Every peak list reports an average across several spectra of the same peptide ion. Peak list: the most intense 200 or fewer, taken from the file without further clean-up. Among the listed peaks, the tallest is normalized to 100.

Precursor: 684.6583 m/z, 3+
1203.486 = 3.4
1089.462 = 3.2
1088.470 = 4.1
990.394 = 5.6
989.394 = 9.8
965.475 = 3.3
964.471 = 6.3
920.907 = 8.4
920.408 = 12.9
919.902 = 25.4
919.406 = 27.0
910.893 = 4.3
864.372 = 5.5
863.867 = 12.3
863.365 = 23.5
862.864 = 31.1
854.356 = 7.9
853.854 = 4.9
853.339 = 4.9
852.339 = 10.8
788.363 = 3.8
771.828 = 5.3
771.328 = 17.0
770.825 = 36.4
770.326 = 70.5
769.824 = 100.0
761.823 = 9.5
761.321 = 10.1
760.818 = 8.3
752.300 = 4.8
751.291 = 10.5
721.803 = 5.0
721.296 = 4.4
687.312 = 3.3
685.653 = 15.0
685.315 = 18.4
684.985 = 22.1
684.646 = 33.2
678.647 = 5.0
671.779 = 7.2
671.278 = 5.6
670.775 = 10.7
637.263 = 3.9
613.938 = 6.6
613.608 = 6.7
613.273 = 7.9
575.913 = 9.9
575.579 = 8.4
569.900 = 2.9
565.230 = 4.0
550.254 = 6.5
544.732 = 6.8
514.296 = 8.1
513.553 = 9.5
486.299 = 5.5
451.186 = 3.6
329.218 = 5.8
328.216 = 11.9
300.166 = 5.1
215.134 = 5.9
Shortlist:
1. TILWPTHDVHTGEEC[Carbamidomethyl]TR (confidence 0.99)
Matched intensity: 97%
Fragment assignments: 215.134 -> b2; 300.166 -> internal LW; 328.216 -> b3; 329.218 -> b3 isotope; 451.186 -> internal PTHD; 486.299 -> a4; 514.296 -> b4; 544.732 -> y9 2+; 550.254 -> internal PTHDV; 565.230 -> y4; 575.579 -> y14 3+; 575.913 -> y14 3+ isotope; 613.273 -> y15 3+; 613.608 -> y15 3+ isotope; 613.938 -> y15 3+ 2nd isotope; 670.775 -> y11 2+; 671.278 -> y11 2+ isotope; 671.779 -> y11 2+ 2nd isotope; 678.647 -> parent-H2O 3+; 684.646 -> parent 3+; 684.985 -> parent 3+ isotope; 685.315 -> parent 3+ 2nd isotope; 685.653 -> parent 3+ 3rd isotope; 687.312 -> internal PTHDVH; 721.296 -> y12 2+; 721.803 -> y12 2+ isotope; 751.291 -> y6; 752.300 -> y6 isotope; 760.818 -> y13-H2O 2+; 761.321 -> y13-NH3 2+; 761.823 -> y13-NH3 2+ isotope; 769.824 -> y13 2+; 770.326 -> y13 2+ isotope; 770.825 -> y13 2+ 2nd isotope; 771.328 -> y13 2+ 3rd isotope; 852.339 -> y7; 853.339 -> y7 isotope; 853.854 -> y14-H2O 2+; 854.356 -> y14-NH3 2+; 862.864 -> y14 2+; 863.365 -> y14 2+ isotope; 863.867 -> y14 2+ 2nd isotope; 864.372 -> y14 2+ 3rd isotope; 910.893 -> y15-NH3 2+; 919.406 -> y15 2+; 919.902 -> y15 2+ isotope; 920.408 -> y15 2+ 2nd isotope; 920.907 -> y15 2+ 3rd isotope; 964.471 -> b8; 965.475 -> b8 isotope; 989.394 -> y8; 990.394 -> y8 isotope; 1088.470 -> y9; 1089.462 -> y9 isotope; 1203.486 -> y10

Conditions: Source species: Zea mays. Peptides were fragmented with CID.